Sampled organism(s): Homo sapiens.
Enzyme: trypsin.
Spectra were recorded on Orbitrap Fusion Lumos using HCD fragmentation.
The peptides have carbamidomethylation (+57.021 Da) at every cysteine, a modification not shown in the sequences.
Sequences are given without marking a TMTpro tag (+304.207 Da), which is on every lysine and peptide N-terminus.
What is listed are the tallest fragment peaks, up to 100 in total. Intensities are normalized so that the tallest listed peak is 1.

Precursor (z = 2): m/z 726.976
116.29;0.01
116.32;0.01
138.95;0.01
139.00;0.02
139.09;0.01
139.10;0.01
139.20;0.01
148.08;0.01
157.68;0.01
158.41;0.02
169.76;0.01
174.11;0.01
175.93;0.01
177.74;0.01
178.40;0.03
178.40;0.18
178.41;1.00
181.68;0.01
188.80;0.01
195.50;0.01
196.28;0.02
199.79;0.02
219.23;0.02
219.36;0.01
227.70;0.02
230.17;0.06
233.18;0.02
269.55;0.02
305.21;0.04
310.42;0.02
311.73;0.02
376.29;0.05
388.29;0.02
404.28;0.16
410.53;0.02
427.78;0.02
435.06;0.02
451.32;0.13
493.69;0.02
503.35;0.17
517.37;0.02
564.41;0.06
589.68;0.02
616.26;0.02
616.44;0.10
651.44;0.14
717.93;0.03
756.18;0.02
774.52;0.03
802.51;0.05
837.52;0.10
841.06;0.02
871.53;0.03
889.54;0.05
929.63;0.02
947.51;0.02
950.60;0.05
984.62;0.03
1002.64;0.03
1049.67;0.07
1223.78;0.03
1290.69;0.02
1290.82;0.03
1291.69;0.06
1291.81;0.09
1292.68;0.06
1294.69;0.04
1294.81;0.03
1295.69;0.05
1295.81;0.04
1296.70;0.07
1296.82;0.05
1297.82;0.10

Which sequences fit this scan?
VVIWSIK
Match probability: 0.99

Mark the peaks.
451.32 -> y1+ +K, 564.41 -> y2+ +I, 651.44 -> y3+ +S, 837.52 -> y4+ +W, 950.60 -> y5+ +I, 1049.67 -> y6+ +V, 404.28 -> b1+ +V, 503.35 -> b2+ +V, 616.44 -> b3+ +I, 802.51 -> b4+ +W, 889.54 -> b5+ +S, 1002.64 -> b6+ +I, 871.53 -> b5-H2O+, 984.62 -> b6-H2O+, 376.29 -> a1+, 774.52 -> a4+, 305.21 -> whole tag

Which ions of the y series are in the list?
y1, y2, y3, y4, y5 and y6.

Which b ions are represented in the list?
b1, b2, b3, b4, b5 and b6.

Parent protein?
AP-1 complex subunit mu-2 (AP1M2, Q9Y6Q5), residues 340 to 346.